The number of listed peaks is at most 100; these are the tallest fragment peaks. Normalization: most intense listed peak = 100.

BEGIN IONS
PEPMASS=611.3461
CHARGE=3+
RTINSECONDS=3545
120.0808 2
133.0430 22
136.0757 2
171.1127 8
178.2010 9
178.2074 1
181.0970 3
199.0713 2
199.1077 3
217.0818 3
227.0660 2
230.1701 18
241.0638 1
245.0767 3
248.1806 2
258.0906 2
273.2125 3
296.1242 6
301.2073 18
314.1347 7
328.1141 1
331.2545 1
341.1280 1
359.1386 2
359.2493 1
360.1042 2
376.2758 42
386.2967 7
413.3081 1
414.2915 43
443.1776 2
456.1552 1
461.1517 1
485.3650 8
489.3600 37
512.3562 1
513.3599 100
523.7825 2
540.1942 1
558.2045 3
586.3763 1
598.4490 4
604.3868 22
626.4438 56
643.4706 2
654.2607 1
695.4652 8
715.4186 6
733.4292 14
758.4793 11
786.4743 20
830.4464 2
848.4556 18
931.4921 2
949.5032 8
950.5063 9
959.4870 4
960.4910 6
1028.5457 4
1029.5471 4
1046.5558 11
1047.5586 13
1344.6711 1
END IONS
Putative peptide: (tmt)-AIVIC(cam)PTDEDLK(tmt) (0.99)
Mods: a TMT 6/10/11-plex tag on the N-terminus, carbamidomethylation on C5 and a TMT 6/10/11-plex tag on K12
Monoisotopic mass: 1831.0167 Da
Mass error: -0.1 ppm
Explained intensity: 92%
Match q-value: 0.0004
Protein match: Heterogeneous nuclear ribonucleoprotein U-like protein 1 (Hnrnpul1, Q8VDM6)
Protein positions: 529-540
Observed mass: 1831.016 Da
Fragment assignments: b3 513.3599, b4 626.4438, b2 414.2915, y1 376.2758, y2 489.3600, y3 604.3868, C(cam) immonium 133.0430, b5 786.4743, whole tag 230.1701, y5 848.4556, b1 301.2073, y4 733.4292, y7 iso1 1047.5586, y7 1046.5558, a5 758.4793, y6 iso1 950.5063, a3 485.3650, y6 949.5032, internal PT-CO 171.1127, a2 386.2967, internal PTD 314.1347, y4-H2O 715.4186, internal PTD-H2O 296.1242, a4 598.4490, y7-H2O iso1 1029.5471, y7-H2O 1028.5457, internal PT 199.1077, a1 273.2125, internal TD 217.0818, internal DE 245.0767, internal PTDED 558.2045, internal PT-H2O 181.0970, y6-H2O 931.4921, internal DED 360.1042, internal C(cam)PT 359.1386, y5-H2O 830.4464, y7(2+) 523.7825, internal PTDE 443.1776, internal C(cam)P 258.0906, internal DE-H2O 227.0660, internal TD-H2O 199.0713, internal TDED 461.1517, internal C(cam)PT-H2O 341.1280, y3-H2O 586.3763, y1-NH3 359.2493

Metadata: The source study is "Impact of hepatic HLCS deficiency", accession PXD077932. The analysed material came from Mus musculus. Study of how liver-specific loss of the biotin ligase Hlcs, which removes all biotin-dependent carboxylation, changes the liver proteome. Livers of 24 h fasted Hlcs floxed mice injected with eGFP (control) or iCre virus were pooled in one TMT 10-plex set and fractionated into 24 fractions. Recorded for this sample: run type: fraction series; material: liver; genotype: Hlcs floxed; time: 24 h fasted; tmt mix: eGFP-injected control and iCre-injected Hlcs liver knockout; fraction: 3. Proteolytic enzyme: trypsin. The measurements used Orbitrap Fusion Lumos as the mass spectrometer and HCD for fragmentation.